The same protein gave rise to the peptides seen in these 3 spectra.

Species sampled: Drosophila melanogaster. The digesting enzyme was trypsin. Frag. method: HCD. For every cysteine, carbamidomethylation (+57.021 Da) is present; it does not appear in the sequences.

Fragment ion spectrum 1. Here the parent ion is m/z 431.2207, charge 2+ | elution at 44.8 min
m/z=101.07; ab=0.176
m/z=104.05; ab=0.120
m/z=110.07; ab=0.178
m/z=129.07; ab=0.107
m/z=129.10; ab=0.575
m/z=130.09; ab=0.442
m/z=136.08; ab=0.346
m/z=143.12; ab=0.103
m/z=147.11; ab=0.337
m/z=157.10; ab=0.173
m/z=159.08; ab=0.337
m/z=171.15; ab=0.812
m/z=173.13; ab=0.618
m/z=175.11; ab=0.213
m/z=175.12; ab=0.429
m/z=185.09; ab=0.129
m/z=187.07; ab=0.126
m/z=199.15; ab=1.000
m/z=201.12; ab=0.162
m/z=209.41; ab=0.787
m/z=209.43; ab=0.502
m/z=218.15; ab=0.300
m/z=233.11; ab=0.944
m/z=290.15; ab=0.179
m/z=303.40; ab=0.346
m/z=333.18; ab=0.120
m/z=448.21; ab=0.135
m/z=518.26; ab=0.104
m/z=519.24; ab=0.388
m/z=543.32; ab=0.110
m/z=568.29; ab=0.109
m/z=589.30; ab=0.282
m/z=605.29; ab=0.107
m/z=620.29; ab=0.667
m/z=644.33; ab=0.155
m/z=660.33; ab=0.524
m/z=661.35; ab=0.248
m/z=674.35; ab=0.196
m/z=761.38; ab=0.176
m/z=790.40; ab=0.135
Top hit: AGLTADDAK
How sure: 0.99
Competing matches: none
Annotation: 101.07 (a2+), 129.07 (b2+), 129.10 (y1-H2O+), 130.09 (y1-NH3+), 147.11 (y1+), 201.12 (y2-NH3+), 218.15 (y2+), 333.18 (y3+), 448.21 (y4+), 519.24 (y5+), 620.29 (y6+), 790.40 (y8+)

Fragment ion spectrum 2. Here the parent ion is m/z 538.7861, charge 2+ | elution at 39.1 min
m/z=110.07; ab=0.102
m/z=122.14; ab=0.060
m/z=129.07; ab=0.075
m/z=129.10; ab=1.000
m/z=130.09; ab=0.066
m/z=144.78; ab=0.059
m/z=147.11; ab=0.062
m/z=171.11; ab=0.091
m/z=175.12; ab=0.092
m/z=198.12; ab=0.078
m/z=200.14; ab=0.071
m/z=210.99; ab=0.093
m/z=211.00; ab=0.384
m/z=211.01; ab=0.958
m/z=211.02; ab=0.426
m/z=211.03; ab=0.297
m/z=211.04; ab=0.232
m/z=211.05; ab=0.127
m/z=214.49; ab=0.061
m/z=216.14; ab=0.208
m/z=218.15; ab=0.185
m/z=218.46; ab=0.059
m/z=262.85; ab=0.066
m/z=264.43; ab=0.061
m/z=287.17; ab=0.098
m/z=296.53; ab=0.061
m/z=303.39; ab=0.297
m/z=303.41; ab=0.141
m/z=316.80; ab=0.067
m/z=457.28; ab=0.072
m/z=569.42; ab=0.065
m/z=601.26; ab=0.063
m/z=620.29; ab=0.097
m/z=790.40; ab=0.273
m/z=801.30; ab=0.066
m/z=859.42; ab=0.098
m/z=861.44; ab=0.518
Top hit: SKAGLTADDAK
How sure: 0.99
Competing matches: none
Annotation: 129.10 (y1-H2O+), 130.09 (y1-NH3+), 147.11 (y1+), 198.12 (b2-H2O+), 200.14 (y2-H2O+), 216.14 (b2+), 218.15 (y2+), 287.17 (b3+), 457.28 (b5+), 620.29 (y6+), 790.40 (y8+), 859.42 (b9+), 861.44 (y9+)

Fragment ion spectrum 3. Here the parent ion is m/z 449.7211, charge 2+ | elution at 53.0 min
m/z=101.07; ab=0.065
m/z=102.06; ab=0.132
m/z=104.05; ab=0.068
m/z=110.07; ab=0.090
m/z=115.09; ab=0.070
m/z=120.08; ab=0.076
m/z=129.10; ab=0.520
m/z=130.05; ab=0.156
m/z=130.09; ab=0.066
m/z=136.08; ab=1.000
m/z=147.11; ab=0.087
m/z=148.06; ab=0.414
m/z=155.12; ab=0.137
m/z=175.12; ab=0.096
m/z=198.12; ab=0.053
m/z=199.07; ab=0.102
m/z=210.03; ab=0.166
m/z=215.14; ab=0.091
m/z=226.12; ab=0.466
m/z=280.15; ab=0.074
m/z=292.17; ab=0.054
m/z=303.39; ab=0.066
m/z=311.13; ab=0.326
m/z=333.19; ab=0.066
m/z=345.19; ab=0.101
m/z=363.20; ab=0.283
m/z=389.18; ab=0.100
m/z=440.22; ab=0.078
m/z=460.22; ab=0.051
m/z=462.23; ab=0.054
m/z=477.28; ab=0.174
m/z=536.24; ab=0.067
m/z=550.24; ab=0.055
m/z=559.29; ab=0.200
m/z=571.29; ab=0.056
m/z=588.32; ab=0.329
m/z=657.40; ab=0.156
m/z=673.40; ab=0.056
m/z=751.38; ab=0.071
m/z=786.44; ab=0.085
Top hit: KYAPQYE
How sure: 0.98
Competing matches: none
Annotation: 101.07 (immonium Q), 102.06 (immonium E), 130.05 (y1-H2O+), 136.08 (immonium Y), 148.06 (y1+), 198.12 (int PQ-CO), 226.12 (int PQ), 292.17 (b2+), 311.13 (y2+), 345.19 (b3-H2O+), 363.20 (b3+), 389.18 (int PQY), 460.22 (int YAPQ), 536.24 (y4+), 571.29 (b5-NH3+), 588.32 (b5+), 751.38 (b6+)

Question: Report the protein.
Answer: Acyl-CoA binding protein 6, isoform A (Acbp6, Q9VS21).

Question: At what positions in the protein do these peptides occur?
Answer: SKAGLTADDAK (57-67), AGLTADDAK (59-67), KYAPQYE (76-82).

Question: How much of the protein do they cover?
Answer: A total of 18 of 82 residues (22%).